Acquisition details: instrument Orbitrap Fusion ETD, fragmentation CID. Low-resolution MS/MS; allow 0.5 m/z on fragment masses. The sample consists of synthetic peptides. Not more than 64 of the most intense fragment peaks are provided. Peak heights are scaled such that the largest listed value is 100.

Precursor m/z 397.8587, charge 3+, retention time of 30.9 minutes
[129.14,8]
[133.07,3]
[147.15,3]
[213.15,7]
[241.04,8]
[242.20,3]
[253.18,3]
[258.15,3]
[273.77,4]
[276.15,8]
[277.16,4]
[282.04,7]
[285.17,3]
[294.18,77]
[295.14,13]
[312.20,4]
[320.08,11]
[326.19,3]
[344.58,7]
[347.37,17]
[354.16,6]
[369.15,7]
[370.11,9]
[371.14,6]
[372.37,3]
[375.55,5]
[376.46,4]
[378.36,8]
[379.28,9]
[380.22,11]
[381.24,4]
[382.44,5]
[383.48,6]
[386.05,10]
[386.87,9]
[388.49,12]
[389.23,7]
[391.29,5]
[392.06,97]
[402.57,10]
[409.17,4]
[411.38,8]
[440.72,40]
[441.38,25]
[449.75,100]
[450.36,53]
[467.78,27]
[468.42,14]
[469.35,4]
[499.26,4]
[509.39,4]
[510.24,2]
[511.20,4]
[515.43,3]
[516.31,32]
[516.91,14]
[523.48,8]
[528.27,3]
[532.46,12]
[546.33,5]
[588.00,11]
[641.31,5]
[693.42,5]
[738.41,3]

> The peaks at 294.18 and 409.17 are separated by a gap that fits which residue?
gap=114.99; residue=aspartate (D); residue mass=115.03

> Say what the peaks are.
{"a1": 133.07, "y1": 147.15, "b4-18^2 or b2-17": 241.04, "b2": 258.15, "y4^2": 273.77, "y2": 294.18, "y5^2": 347.37, "y3": 409.17, "y6^2": 411.38, "b7-18^2": 440.72, "b7^2": 449.75, "y7^2": 467.78, "b4": 499.26, "y8^2": 516.31, "b8^2": 523.48, "y4": 546.33, "y5": 693.42}

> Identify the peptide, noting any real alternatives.
C(+57.02)PLQFHDFK, confident, 99%

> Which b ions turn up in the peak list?
b2, b4, b7 and b8.